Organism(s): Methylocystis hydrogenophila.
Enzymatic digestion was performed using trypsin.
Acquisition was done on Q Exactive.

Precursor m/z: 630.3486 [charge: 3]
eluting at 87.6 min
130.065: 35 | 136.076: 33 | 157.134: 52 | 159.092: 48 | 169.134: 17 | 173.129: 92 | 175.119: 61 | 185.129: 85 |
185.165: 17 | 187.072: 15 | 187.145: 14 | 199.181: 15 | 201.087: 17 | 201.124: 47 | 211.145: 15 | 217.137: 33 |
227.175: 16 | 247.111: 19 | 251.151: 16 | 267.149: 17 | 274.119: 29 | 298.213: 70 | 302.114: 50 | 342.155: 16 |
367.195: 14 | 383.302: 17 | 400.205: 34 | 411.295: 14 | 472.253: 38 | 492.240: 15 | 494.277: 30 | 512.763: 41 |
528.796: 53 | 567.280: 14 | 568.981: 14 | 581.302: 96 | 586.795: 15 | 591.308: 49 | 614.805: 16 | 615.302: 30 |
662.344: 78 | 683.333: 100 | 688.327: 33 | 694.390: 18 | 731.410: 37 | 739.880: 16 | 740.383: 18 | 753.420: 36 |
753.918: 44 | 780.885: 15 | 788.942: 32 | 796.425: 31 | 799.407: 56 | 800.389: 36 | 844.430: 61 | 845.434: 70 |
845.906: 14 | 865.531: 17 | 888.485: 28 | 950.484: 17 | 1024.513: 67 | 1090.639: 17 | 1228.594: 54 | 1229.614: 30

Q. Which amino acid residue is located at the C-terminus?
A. R (arginine).

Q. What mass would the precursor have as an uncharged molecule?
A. That works out to 1888.024 Da: (m/z − 1.00728) × 3.

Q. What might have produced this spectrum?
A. LALLLHGFPQHAVMWR, 99%

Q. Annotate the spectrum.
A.
175.119: y1
492.240: y3
591.308: y4
662.344: y5
799.407: y6
400.205: y6^2+
1024.513: y8
512.763: y8^2+
1228.594: y10
614.805: y10^2+
683.333: y11^2+
739.880: y12^2+
796.425: y13^2+
568.981: y14^3+
888.485: y15^2+
185.129: b2
298.213: b3
411.295: b4
865.531: b8
1090.639: b10
157.134: a2
383.302: a4
199.181: int. LL-CO
227.175: int. LL
251.151: int. LH
342.155: int. HGF
159.092: immonium W
740.383: y12^2+ 13C